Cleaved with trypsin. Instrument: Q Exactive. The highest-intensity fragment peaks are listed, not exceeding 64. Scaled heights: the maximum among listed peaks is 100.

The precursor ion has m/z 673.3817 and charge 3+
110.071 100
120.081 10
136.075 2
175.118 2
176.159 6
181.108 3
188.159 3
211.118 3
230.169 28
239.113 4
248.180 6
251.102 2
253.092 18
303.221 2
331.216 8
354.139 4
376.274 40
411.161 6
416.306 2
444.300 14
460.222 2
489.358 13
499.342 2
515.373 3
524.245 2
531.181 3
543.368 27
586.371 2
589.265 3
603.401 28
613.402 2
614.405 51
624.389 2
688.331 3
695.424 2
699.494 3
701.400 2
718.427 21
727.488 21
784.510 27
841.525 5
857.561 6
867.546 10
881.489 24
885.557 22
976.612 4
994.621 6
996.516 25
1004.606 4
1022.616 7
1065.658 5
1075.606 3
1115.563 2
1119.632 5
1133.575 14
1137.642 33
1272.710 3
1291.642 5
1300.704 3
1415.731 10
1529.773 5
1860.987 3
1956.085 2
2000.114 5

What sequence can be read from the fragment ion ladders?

The 3+ precursor ion, m/z 673.3817, has neutral mass 2017.123 Da.

y series (read from the C-terminus; start 19.018, water plus a proton):
y1 376.274: +357.256 = K(+229.16)
y2 489.358: +113.084 = L/I
y3 603.401: +114.043 = N
y4 718.427: +115.026 = D
y5 881.489: +163.062 = Y
y6 996.516: +115.027 = D
y7 1133.575: +137.059 = H
y9 1291.642: +158.067 = a gap that may be A + S, or G + T (this step gives no order)
Gap between the last y ion and the whole peptide (MH+): 726.49 = unidentified residues

The b series is read from the N-terminus and starts from a proton (1.007):
b1 331.216: +330.209 = T with the terminal +229.16
b2 444.300: +113.084 = L/I
b3 543.368: +99.068 = V
b4 614.405: +71.037 = A
b5 727.488: +113.083 = L/I
b6 784.510: +57.022 = G
b7 885.557: +101.047 = T
b8 1022.616: +137.059 = H
b9 1137.642: +115.026 = D
b10 1300.704: +163.062 = Y
b11 1415.731: +115.027 = D
b12 1529.773: +114.042 = N
Subtracting water and the last b ion from MH+: 470.35 = a gap that may be K(+229.16) + L/I (this step gives no order)

The peptide matched here is [+229.1629]-TLVAIGTHDYDNIK[+229.1629]; its mass is calculated as 2017.125 Da. Caveat: nothing in these steps tells L from I.

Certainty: 0.99
Interpreted peaks:
  110.071 Imm-H
  614.405 b4+
  376.274 y1+
  1137.642 b9+
  230.169 whole tag
  603.401 y3+
  543.368 b3+
  784.510 b6+
  996.516 y6+
  881.489 y5+
  885.557 b7+
  718.427 y4+
  727.488 b5+
  253.092 internal HD
  444.300 b2+
  1133.575 y7+
  489.358 y2+
  1415.731 b11+
  867.546 b7-H2O+
  331.216 b1+
  1022.616 b8+
  857.561 a7+
  994.621 a8+
  411.161 internal GTHD
  1529.773 b12+
  1119.632 b9-H2O+
  1291.642 y9+
  354.139 internal THD
  1004.606 b8-H2O+
  239.113 internal TH
  1300.704 b10+
  531.181 internal HDYD
  515.373 a3+
  211.118 internal TH-CO
  1272.710 a10+
  699.494 a5+
  303.221 a1+
  1115.563 y7-H2O+
  586.371 y3-NH3+
  136.075 Imm-Y
  701.400 y4-NH3+
  416.306 a2+